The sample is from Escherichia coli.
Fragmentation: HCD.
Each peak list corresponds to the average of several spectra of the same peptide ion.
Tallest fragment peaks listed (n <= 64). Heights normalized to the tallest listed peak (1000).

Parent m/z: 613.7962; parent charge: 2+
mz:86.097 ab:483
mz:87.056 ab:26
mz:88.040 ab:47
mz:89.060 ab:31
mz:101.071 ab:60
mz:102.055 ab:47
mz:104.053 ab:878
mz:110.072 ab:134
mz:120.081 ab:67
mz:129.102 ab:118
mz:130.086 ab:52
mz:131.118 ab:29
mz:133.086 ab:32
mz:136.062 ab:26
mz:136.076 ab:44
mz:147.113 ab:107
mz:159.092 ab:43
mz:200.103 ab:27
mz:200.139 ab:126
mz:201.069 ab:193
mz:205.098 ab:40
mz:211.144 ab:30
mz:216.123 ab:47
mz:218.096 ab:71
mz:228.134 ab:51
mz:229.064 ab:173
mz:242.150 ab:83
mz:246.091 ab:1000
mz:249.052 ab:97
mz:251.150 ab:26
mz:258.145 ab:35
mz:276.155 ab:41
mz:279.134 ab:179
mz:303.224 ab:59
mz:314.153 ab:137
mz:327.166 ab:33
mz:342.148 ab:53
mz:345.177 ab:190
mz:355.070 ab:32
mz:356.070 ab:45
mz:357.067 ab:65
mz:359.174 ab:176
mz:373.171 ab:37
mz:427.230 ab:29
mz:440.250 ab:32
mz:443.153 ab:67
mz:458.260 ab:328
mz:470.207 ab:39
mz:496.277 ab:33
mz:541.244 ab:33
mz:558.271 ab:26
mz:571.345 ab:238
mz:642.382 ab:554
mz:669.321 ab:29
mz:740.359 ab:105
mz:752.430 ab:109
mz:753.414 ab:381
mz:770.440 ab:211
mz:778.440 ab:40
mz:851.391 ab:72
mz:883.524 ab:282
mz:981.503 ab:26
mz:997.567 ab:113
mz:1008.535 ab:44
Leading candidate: MNIQALLS(ph)EK (confidence 0.99)
Monoisotopic mass: 1225.5778 Da; Share of listed intensity explained: 74%; Bonds covered: 7 of 9; Protein: Arginine--tRNA ligase (argS, P11875); Position in protein: 1-10; Protein's organism: Escherichia coli; Residues whose order the peaks leave open: M1-N2
Explained peaks: 246.091: b2 | 104.053: immonium M | 642.382: y6-H3PO4 | 86.097: immonium L/I | 458.260: y4-H3PO4 | 883.524: y8-H3PO4 | 571.345: y5-H3PO4 | 770.440: y7-H3PO4 | 345.177: y3-H3PO4 | 359.174: b3 | 229.064: b2-NH3 | 200.139: int NI-CO | 129.102: y1-H2O | 997.567: y9-H3PO4 | 147.113: y1 | 740.359: y6 | 242.150: int IQ | 851.391: y7-NH3 | 218.096: a2 | 443.153: y3 | 101.071: immonium Q | 342.148: b3-NH3 | 130.086: y1-NH3 | 228.134: int NI | 102.055: immonium E | 276.155: y2 | 470.207: b4-NH3 | 258.145: y2-H2O | 541.244: b5-NH3 | 669.321: y5 | 427.230: int NIQA | 200.103: int QA | 87.056: immonium N | 981.503: y8 | 558.271: b5